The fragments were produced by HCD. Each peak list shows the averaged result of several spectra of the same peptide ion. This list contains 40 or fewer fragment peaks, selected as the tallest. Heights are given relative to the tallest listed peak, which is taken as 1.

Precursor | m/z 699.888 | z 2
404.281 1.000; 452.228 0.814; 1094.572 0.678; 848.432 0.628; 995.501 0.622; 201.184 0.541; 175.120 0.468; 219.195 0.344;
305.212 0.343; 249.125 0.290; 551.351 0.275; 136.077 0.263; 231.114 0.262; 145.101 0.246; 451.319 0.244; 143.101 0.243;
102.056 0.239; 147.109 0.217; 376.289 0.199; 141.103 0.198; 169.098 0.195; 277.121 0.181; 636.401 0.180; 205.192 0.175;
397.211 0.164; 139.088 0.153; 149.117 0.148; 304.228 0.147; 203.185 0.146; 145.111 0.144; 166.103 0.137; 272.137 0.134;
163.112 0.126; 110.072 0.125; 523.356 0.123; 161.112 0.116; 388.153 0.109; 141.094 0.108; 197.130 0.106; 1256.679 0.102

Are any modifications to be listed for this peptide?
Yes, it has an iTRAQ 8-plex tag on the N-terminus.

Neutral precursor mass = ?
1397.761 Da, the result of (m/z minus 1.00728) times 2.

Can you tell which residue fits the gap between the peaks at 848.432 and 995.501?
The match is phenylalanine (F): gap 147.069, residue mass 147.068.

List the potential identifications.
(+304.21)-VFPAIDYNR [0.99]

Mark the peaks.
- y1 +R, 175.12
- y3 +YN, 452.23
- y7, 848.43
- y8 +F, 995.50
- b1 +(+304.21)-V, 404.28
- b2 +F, 551.35
- y2-NH3, 272.14
- a1, 376.29
- a2, 523.36
- internal-PA-CO, 141.10
- internal-PA, 169.10
- internal-PAID, 397.21
- imm Y, 136.08
- whole tag, 305.21

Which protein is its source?
Transcription termination factor Rho (rho, P0AG30), residues 354 to 362.

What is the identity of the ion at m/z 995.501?
The m/z 995.501 peak is y8, meaning the last 8 residues (FPAIDYNR), charge 1+.

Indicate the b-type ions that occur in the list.
b1 and b2.

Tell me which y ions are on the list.
y1, y3, y7 and y8.